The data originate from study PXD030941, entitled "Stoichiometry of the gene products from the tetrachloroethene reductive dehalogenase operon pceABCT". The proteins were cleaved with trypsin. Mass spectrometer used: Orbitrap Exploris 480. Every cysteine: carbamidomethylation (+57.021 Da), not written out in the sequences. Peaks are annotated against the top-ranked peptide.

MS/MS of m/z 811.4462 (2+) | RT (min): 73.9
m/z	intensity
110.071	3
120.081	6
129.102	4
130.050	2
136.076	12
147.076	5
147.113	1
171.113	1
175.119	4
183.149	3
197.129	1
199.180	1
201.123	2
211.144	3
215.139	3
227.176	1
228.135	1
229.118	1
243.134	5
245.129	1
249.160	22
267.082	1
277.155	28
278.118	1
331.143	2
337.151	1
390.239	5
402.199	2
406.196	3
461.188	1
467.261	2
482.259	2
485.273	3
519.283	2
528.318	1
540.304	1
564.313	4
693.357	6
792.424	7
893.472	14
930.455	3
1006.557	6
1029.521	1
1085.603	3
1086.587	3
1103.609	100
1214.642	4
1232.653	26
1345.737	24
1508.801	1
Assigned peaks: 175.119: y1+, 564.313: y4+, 693.357: y5+, 792.424: y6+, 893.472: y7+, 1006.557: y8+, 1103.609: y9+, 1232.653: y10+, 1345.737: y11+, 1508.801: y12+, 277.155: b2+, 390.239: b3+, 519.283: b4+, 1085.603: y9-H2O+, 1086.587: y9-NH3+, 1214.642: y10-H2O+, 249.160: a2+, 183.149: int(PL-CO), 197.129: int(LT-H2O), 201.123: int(TV), 211.144: int(PL), 215.139: int(LT), 229.118: int(VE), 243.134: int(IE), 406.196: int(YIE), 540.304: int(PLTVE), 120.081: imm. F, 136.076: imm. Y
Proposed peptide: IYIEPLTVEFLER - 0.99
Mods: none | Chemical formula: C77H120N16O22 | Matched intensity: 87% | Neutral mass: 1620.878 Da | Residues whose order the peaks leave open: F10-E12